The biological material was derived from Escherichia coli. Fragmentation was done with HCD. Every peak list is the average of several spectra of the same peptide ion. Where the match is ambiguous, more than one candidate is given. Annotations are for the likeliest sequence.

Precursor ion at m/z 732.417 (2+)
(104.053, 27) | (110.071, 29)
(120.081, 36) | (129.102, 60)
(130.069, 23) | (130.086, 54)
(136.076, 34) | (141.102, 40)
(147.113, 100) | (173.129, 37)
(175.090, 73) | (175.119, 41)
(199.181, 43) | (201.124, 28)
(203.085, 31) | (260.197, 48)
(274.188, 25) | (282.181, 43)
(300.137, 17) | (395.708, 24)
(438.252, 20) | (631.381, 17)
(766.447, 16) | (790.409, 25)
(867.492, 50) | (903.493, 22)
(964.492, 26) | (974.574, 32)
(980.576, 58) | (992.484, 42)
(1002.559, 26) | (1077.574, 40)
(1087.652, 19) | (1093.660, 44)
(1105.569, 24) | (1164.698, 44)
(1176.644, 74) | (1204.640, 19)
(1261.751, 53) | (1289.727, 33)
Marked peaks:
282.181  y2
766.447  y7
867.492  y8
980.576  y9
1093.660  y10
1164.698  y11
1261.751  y12
631.381  y12^2+
203.085  b2
300.137  b3
175.090  a2
104.053  immonium M
Candidates:
#1 MAPALLTGNTIVIK plus a sodium ion in place of a proton (+21.982 Da), site not determined: high, 99%